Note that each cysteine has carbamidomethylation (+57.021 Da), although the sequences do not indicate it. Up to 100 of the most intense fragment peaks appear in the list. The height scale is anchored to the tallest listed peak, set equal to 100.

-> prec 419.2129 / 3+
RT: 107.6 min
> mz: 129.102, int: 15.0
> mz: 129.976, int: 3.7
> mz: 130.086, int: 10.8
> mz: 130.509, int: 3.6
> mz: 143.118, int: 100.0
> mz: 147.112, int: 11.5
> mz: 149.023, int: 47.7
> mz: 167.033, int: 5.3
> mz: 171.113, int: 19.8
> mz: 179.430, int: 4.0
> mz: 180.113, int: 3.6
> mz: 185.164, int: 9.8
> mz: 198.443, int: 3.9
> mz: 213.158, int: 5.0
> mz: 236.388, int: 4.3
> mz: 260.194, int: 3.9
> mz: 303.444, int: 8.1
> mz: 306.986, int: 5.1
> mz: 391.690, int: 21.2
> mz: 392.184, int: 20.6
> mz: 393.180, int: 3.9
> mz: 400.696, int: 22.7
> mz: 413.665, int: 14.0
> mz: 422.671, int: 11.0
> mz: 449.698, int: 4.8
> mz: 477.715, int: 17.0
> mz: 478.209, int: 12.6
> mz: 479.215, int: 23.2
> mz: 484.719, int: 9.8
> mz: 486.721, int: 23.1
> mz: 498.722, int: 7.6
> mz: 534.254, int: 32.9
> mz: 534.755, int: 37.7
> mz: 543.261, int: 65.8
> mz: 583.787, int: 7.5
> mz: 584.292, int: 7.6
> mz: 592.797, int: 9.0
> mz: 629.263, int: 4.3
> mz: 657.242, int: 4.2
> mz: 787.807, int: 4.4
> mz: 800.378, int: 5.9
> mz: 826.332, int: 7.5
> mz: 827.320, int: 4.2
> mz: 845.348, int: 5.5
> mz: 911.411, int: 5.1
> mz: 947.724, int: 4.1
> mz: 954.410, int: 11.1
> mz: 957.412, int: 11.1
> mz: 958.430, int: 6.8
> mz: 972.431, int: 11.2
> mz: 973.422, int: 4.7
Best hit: AVLGDYLPELK with a calcium ion in place of two protons (+37.947 Da) (unlocalised)
Match probability: 0.90
Protein match: Ribonuclease PH (rph, A0ABM5LZJ4)
Residues: 235-245
Neutral mass: 1254.617 Da
Fragment matches: 129.102 -> y1-H2O | 130.086 -> y1-NH3 | 143.118 -> a2 | 147.112 -> y1 | 171.113 -> b2 | 185.164 -> internal VL-CO | 213.158 -> internal VL | 260.194 -> y2 | 391.690 -> y6-H2O++ | 392.184 -> y6-NH3++ | 400.696 -> y6++ | 449.698 -> y7-NH3++ | 477.715 -> y8-H2O++ | 478.209 -> y8-NH3++ | 486.721 -> y8++ | 534.254 -> y9-H2O++ | 534.755 -> y9-NH3++ | 543.261 -> y9++ | 583.787 -> y10-H2O++ | 584.292 -> y10-H2O++ iso1 | 592.797 -> y10++ | 800.378 -> y6 | 954.410 -> y8-H2O | 972.431 -> y8

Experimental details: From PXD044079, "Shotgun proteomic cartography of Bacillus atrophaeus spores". organism=Bacillus atrophaeus ATCC 9372. Conditions of this sample: strain: ATCC 9372; material: spores; extract: SDS-PAGE single band, trypsin digest. The protein sample was treated with trypsin for digestion. Instrument of acquisition: Q Exactive HF.